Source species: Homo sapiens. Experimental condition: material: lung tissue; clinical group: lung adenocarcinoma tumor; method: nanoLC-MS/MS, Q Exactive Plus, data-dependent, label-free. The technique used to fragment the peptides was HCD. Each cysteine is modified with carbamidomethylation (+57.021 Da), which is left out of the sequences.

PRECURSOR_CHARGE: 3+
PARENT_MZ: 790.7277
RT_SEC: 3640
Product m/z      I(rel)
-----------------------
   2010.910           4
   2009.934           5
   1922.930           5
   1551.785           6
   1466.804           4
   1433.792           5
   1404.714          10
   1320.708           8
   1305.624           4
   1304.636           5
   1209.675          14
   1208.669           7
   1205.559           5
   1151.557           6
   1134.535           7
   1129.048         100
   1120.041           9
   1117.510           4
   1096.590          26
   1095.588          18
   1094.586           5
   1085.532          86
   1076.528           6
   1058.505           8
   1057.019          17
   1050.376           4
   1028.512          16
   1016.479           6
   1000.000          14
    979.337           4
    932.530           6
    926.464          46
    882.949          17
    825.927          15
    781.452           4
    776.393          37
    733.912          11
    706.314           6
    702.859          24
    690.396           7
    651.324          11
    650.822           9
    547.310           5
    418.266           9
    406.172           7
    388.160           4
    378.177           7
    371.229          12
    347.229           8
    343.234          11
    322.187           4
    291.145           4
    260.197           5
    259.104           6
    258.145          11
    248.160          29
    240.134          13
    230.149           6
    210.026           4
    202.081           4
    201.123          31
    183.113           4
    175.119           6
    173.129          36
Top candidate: ISGGGFSNVFPRPSYQEEAVTK (prob. 99%)
Error: -1.6 ppm | Intensity explained: 70% | Bond coverage: 15 of 21 | Protein: Tripeptidyl-peptidase 1 (TPP1, O14773) | Position in protein: 407-428 | Organism: Homo sapiens
What each peak is: 248.160 -> y2+ | 347.229 -> y3+ | 418.266 -> y4+ | 547.310 -> y5+ | 1151.557 -> y10+ | 1404.714 -> y12+ | 702.859 -> y12++ | 1551.785 -> y13+ | 776.393 -> y13++ | 825.927 -> y14++ | 882.949 -> y15++ | 926.464 -> y16++ | 1000.000 -> y17++ | 1028.512 -> y18++ | 1057.019 -> y19++ | 1085.532 -> y20++ | 1129.048 -> y21++ | 201.123 -> b2+ | 258.145 -> b3+ | 1134.535 -> y10-NH3+ | 1076.528 -> y20-H2O++ | 1120.041 -> y21-H2O++ | 183.113 -> b2-H2O+ | 240.134 -> b3-H2O+ | 173.129 -> a2+ | 230.149 -> a3+ | 202.081 -> int. SN | 259.104 -> int. SGGG | 406.172 -> int. GFSN